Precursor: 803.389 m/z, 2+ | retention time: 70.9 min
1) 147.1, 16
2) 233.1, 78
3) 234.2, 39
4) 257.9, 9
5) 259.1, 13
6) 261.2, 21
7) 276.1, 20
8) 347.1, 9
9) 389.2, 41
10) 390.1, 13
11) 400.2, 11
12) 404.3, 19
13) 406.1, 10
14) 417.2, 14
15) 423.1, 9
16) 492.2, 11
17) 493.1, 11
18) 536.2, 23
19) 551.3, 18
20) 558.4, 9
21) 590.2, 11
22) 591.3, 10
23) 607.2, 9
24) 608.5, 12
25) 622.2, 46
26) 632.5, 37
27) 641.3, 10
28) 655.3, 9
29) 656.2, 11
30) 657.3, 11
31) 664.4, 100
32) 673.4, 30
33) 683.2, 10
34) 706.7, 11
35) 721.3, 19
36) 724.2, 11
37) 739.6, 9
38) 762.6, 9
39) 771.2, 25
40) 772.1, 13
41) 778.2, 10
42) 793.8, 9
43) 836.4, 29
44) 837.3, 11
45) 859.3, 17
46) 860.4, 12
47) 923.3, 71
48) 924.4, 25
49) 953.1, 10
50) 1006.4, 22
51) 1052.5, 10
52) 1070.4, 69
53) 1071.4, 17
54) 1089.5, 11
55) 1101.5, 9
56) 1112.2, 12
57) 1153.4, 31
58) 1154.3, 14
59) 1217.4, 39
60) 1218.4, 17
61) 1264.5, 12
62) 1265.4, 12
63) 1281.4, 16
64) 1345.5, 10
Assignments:
y12-H2O^2+ 664.4
a2 233.1
y9 923.3
y10 1070.4
y6 622.2
b3 389.2
y11 1217.4
y12^2+ 673.4
y8 836.4
y9 isotope 924.4
b4 536.2
b2 261.2
y4 404.3
y7 721.3
y5 551.3
y11 isotope 1218.4
y10 isotope 1071.4
y1 147.1
b3 isotope 390.1
y8 isotope 837.3
b5 683.2
y12 1345.5
y10-H2O 1052.5
y3 347.1
a5 655.3
Candidate: FIQM[Oxidation]FSDVAM[Oxidation]GISK
Posterior probability: 99%
Share of listed intensity explained: 58%
Bonds covered: 11 of 13
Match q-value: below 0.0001
Protein's organism: Filifactor alocis
Residues the ladder does not order: F1-I2, I12-S13

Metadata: Sample from Filifactor alocis. Protein cleavage by trypsin. These are HCD spectra acquired on Orbitrap Fusion. Fragments were measured at unit resolution, so match them within 0.5 m/z.